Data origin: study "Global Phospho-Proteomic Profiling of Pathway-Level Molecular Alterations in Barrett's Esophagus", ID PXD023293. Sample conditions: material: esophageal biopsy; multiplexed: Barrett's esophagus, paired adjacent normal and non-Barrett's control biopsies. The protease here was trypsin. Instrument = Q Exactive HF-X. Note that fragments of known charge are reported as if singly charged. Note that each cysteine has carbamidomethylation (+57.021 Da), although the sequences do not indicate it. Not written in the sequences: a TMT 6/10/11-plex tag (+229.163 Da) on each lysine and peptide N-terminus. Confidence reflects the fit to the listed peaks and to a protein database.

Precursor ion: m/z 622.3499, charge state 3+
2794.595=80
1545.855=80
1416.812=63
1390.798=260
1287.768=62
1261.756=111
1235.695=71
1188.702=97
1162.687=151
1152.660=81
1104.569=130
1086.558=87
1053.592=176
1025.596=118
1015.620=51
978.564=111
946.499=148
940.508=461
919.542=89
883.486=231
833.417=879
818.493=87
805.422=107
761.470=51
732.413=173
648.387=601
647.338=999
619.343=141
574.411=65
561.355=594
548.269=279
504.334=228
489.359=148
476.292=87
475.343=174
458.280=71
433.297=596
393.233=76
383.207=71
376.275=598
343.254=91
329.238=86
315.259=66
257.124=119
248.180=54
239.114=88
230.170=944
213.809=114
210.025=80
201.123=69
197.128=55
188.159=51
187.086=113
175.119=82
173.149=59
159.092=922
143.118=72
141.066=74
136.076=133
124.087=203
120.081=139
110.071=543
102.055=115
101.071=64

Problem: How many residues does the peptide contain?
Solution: 14 residues long.

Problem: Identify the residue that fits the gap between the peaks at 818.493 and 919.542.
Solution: The spacing of 101.049 matches threonine (T), whose residue mass is 101.048.

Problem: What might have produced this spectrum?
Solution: GCTVWLTGLSGAGK, 0.99

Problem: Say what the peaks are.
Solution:
159.092 → W immonium
201.123 → internal-TV
230.170 → tag ion
376.275 → y1
433.297 → y2
504.334 → y3
548.269 → b3
561.355 → y4
619.343 → a4
647.338 → b4
648.387 → y5
761.470 → y6
805.422 → a5
818.493 → y7
833.417 → b5
919.542 → y8
946.499 → b6
1086.558 → b8-H2O
1104.569 → b8

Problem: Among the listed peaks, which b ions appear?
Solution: b3, b4, b5, b6 and b8.

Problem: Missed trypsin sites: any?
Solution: None.